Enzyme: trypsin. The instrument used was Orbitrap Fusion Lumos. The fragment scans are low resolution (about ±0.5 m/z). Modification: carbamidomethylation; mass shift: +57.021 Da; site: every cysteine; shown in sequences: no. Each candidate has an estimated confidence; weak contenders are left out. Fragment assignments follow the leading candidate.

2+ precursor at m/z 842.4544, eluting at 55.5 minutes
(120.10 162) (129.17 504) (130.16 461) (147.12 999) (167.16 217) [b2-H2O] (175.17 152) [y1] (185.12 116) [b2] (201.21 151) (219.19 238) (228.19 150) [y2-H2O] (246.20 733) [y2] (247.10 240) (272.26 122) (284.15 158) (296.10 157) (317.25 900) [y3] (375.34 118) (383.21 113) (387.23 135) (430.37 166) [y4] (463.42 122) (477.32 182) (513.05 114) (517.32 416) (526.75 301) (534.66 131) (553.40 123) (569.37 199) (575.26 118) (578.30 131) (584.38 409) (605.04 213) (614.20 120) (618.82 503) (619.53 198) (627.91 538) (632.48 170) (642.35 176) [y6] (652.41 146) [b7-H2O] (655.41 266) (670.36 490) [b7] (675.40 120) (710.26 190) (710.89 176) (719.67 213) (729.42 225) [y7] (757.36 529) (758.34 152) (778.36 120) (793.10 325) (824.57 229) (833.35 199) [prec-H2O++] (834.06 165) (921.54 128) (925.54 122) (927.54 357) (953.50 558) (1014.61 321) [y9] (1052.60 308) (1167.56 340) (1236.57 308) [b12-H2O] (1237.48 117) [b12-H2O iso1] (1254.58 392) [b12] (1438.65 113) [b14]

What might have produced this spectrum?
* LALLSGDWVSPDIAAR: 99%

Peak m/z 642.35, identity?
Identity of m/z 642.35: y6 - the last 6 residues (PDIAAR), charge 1+.

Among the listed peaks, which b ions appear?
b2, b7, b12 and b14.

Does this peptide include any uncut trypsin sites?
Zero.

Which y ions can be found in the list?
y1, y2, y3, y4, y6, y7 and y9.